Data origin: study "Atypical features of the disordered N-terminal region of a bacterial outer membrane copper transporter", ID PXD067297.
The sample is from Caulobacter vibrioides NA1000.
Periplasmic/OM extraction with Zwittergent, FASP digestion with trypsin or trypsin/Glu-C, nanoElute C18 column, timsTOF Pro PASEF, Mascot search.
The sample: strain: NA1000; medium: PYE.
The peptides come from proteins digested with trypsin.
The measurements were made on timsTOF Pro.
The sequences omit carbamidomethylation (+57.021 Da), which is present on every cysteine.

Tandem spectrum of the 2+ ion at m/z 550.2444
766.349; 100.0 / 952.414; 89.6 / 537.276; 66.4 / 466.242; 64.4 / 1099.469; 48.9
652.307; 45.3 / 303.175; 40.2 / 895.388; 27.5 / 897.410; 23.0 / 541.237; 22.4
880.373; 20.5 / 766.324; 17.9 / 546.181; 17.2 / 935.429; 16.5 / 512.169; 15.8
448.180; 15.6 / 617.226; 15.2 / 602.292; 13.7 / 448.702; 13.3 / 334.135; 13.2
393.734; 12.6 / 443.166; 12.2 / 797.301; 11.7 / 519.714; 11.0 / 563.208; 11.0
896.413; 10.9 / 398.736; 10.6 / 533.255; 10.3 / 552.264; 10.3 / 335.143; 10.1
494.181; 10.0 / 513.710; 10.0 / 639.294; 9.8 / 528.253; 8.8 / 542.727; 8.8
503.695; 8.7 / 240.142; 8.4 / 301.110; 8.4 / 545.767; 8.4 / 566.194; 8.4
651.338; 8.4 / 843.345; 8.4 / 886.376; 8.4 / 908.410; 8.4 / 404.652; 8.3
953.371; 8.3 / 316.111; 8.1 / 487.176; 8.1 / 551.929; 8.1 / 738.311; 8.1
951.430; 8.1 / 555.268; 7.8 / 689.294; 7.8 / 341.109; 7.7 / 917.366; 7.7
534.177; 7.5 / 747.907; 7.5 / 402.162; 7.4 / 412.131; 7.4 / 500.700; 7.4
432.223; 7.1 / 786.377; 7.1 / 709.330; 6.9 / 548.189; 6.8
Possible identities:
  FGQ(+0.98)NDAYGAR (secure, 99%)
PTMs: deamidation on Q3; Chemical formula: C47H66N14O17; Precursor mass error: +1.1 ppm; Cleavages seen: 7 of 9; Taxon: Caulobacter vibrioides; Order not fixed by the main ion series: G8-R10
Fragment ions: 303.175 [y3+] | 334.135 [b3+] | 448.180 [b4+] | 466.242 [y4+] | 537.276 [y5+] | 541.237 [precursor-H2O++] | 546.181 [b5-NH3+] | 563.208 [b5+] | 617.226 [b6-NH3+] | 652.307 [y6+] | 766.349 [y7+] | 797.301 [b7+] | 895.388 [y8+] | 952.414 [y9+] | 1099.469 [precursor+]